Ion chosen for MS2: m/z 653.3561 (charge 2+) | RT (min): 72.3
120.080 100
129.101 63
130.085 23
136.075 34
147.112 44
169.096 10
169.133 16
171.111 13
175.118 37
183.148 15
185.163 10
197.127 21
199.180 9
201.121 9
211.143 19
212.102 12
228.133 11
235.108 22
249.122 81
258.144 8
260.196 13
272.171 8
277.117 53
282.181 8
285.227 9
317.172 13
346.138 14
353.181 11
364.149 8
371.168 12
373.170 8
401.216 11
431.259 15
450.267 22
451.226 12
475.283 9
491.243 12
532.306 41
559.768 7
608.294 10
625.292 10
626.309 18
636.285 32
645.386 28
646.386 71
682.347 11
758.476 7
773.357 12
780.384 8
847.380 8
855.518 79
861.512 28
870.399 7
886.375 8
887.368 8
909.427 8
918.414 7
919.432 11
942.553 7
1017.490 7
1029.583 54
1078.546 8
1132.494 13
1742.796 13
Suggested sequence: FESSPLLGSQLK [99%]
Mods: none; Formula: C59H96N14O19; Monoisotopic mass: 1304.6976 Da; Precursor error: +0.0 ppm; Share of listed intensity explained: 52%; Bonds covered: 9 of 11; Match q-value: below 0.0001; Neutral mass: 1304.698 Da
Labelled peaks:
immonium F	120.08
y(1)-H2O	129.10
y(1)-NH3	130.09
y(1)	147.11
internal LG	171.11
internal PL-CO	183.15
internal PL	211.14
a(2)	249.12
internal LGS	258.14
y(2)	260.20
b(2)	277.12
b(3)-H2O	346.14
b(3)	364.15
y(4)	475.28
y(5)	532.31
y(6)	645.39
y(7)	758.48
y(8)	855.52
y(9)	942.55
y(10)	1029.58

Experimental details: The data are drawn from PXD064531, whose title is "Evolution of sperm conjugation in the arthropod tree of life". The sample: organism: Cuerna striata; material: spermatostyles (pooled from several males); extract: SDS-PAGE gel slice, in-gel tryptic digest; fraction: gel slice 2. Proteins were cut into peptides with trypsin. Instrument: Orbitrap Fusion Lumos.